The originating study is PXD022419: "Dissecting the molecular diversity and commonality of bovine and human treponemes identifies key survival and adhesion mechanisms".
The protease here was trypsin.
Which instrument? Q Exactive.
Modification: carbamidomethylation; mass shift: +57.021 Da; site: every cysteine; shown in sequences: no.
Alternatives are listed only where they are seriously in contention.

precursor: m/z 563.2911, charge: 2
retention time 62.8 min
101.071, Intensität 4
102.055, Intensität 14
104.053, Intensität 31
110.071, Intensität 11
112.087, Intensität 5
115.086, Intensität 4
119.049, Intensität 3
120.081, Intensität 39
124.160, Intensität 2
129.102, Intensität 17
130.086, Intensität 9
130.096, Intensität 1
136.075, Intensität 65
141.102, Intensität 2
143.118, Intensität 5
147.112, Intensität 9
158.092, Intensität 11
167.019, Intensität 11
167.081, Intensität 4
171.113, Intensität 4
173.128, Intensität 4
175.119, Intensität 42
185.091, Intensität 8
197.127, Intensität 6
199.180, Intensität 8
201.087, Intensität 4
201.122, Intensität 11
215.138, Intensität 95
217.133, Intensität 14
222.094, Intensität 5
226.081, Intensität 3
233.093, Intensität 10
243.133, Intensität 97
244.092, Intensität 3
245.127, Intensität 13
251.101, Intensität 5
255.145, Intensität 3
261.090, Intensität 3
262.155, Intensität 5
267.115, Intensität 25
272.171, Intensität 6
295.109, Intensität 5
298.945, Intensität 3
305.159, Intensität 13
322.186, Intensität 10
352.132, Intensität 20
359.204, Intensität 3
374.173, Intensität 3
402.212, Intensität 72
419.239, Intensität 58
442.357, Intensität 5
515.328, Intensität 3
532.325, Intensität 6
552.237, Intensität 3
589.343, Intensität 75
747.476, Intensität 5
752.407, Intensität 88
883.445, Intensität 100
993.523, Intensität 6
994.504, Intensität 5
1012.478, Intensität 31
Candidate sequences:
- IEMYGIPFR (prob. 0.99)
Mods: none; Monoisotopic mass: 1124.5689 Da; Error: -1.1 ppm; Cleavages seen: 7 of 8; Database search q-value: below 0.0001; Observed mass: 1124.568 Da
Annotation:
101.071, Intensität 4 = ?
102.055, Intensität 14 = E immonium
104.053, Intensität 31 = M immonium
110.071, Intensität 11 = ?
112.087, Intensität 5 = R-17 immonium
115.086, Intensität 4 = ?
119.049, Intensität 3 = ?
120.081, Intensität 39 = F immonium
124.160, Intensität 2 = ?
129.102, Intensität 17 = ?
130.086, Intensität 9 = ?
130.096, Intensität 1 = ?
136.075, Intensität 65 = Y immonium
141.102, Intensität 2 = ?
143.118, Intensität 5 = int GI-28
147.112, Intensität 9 = ?
158.092, Intensität 11 = y1-17
167.019, Intensität 11 = ?
167.081, Intensität 4 = ?
171.113, Intensität 4 = int GI
173.128, Intensität 4 = ?
175.119, Intensität 42 = y1
185.091, Intensität 8 = ?
197.127, Intensität 6 = ?
199.180, Intensität 8 = ?
201.087, Intensität 4 = ?
201.122, Intensität 11 = ?
215.138, Intensität 95 = a2
217.133, Intensität 14 = int PF-28
222.094, Intensität 5 = ?
226.081, Intensität 3 = ?
233.093, Intensität 10 = int EM-28
243.133, Intensität 97 = b2
244.092, Intensität 3 = ?
245.127, Intensität 13 = int PF
251.101, Intensität 5 = ?
255.145, Intensität 3 = ?
261.090, Intensität 3 = int EM
262.155, Intensität 5 = ?
267.115, Intensität 25 = int MY-28
272.171, Intensität 6 = ?
295.109, Intensität 5 = int MY
298.945, Intensität 3 = ?
305.159, Intensität 13 = y2-17
322.186, Intensität 10 = y2
352.132, Intensität 20 = int MYG
359.204, Intensität 3 = ?
374.173, Intensität 3 = b3
402.212, Intensität 72 = y3-17
419.239, Intensität 58 = y3
442.357, Intensität 5 = ?
515.328, Intensität 3 = ?
532.325, Intensität 6 = y4
552.237, Intensität 3 = ?
589.343, Intensität 75 = y5
747.476, Intensität 5 = ?
752.407, Intensität 88 = y6
883.445, Intensität 100 = y7
993.523, Intensität 6 = ?
994.504, Intensität 5 = ?
1012.478, Intensität 31 = ?